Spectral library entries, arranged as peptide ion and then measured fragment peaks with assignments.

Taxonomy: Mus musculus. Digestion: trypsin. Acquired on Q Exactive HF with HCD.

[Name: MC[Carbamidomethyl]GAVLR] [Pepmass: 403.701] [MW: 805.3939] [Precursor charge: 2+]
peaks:
{120.081, 14}
{129.102, 45}
{130.086, 12}
{133.043, 6} (imm. C(cam))
{136.076, 10}
{141.064, 3}
{143.117, 6} (AV-CO internal)
{147.112, 11}
{149.074, 29}
{155.081, 6}
{157.096, 5}
{157.133, 6}
{158.091, 26} (y(1)-NH3)
{166.085, 5}
{171.112, 7} (AV internal)
{173.128, 6}
{175.090, 5}
{175.118, 100} (y(1))
{175.136, 3}
{183.112, 6}
{183.148, 5}
{185.164, 6}
{186.086, 6}
{200.138, 5}
{218.058, 5} (C[Carbamidomethyl]G internal)
{222.984, 3}
{228.134, 13} (GAV internal)
{229.129, 8}
{244.164, 8}
{255.143, 9}
{258.091, 3}
{264.079, 68} (a(2))
{271.176, 12} (y(2)-NH3)
{272.172, 3}
{275.049, 6}
{288.202, 14} (y(2))
{289.096, 11} (C[Carbamidomethyl]GA internal)
{292.074, 38} (b(2))
{293.179, 3}
{294.178, 5}
{301.127, 6}
{338.180, 3} (y(6)++)
{359.238, 8}
{386.174, 3}
{386.219, 7}
{387.269, 8} (y(3))
{388.163, 3} (C[Carbamidomethyl]GAV internal)
{416.260, 25}
{442.274, 7}
{443.276, 7}
{458.306, 7} (y(4))
{472.287, 3}
{485.280, 8}
{503.290, 5}
{507.278, 2}
{515.328, 85} (y(5))
{550.283, 7}
{556.362, 5}
{584.348, 7}
{585.350, 15}
{637.381, 5}
{649.347, 5}
{675.357, 45} (y(6))
{701.379, 5}
END
ID confidence: firm, 99%